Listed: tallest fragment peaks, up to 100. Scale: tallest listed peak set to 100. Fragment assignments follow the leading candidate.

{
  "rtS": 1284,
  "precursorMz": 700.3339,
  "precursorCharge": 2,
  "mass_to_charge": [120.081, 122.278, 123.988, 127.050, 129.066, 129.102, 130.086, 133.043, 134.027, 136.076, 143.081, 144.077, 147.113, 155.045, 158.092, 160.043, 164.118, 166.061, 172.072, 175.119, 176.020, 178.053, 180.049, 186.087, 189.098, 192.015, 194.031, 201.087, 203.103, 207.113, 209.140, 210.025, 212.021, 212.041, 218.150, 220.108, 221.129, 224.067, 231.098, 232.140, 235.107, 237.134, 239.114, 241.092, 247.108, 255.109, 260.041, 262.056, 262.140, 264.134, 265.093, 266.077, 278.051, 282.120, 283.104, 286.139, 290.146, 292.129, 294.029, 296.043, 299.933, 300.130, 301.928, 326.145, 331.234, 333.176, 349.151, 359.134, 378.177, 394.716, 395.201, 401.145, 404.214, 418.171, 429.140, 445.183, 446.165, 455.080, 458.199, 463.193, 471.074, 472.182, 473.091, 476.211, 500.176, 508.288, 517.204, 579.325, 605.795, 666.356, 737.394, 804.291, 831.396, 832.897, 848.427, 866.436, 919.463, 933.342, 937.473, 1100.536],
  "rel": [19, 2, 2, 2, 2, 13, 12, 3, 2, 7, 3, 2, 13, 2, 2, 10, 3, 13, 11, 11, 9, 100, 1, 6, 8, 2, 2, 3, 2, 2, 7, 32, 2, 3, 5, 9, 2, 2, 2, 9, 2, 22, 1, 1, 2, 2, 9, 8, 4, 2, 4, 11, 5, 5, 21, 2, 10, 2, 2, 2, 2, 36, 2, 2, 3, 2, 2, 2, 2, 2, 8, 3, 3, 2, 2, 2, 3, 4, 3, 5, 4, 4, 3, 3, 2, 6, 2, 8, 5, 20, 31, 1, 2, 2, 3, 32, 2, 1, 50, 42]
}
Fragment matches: 136.076 Imm-Y, 144.077 a(2), 155.045 b(2)-NH3, 158.092 y(1)-NH3, 172.072 b(2), 175.119 y(1), 186.087 internal GQ, 201.087 internal AE, 207.113 internal YA-CO, 232.140 y(2), 235.107 internal YA, 264.134 internal QY-CO, 282.120 b(3)-H2O, 283.104 b(3)-NH3, 292.129 internal QY, 300.130 b(3), 349.151 internal GQY, 378.177 y(3)-NH3, 395.201 y(3), 445.183 b(4)-H2O, 446.165 b(4)-NH3, 463.193 b(4), 508.288 y(4), 517.204 b(5)-NH3, 579.325 y(5), 605.795 y(11)-H2O(2+), 666.356 y(6), 737.394 y(7), 848.427 y(8)-H2O, 866.436 y(8), 919.463 y(9)-H2O, 937.473 y(9), 1100.536 y(10)
Top candidate: NGQYAEASALYGR (99%)
Calculated mass: 1398.6528 Da
Bonds covered: 11 of 12
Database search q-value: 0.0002
Protein: Mitochondrial import receptor subunit TOM34 (TOMM34, Q15785)
Organism: Homo sapiens

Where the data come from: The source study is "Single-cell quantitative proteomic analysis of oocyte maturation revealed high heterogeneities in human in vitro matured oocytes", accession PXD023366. Material from Homo sapiens was analysed. Recorded for this sample: material: oocyte (single cell); time: metaphase II; treatment: in vitro maturation. Proteins were digested with trypsin. Instrument: Q Exactive HF, HCD.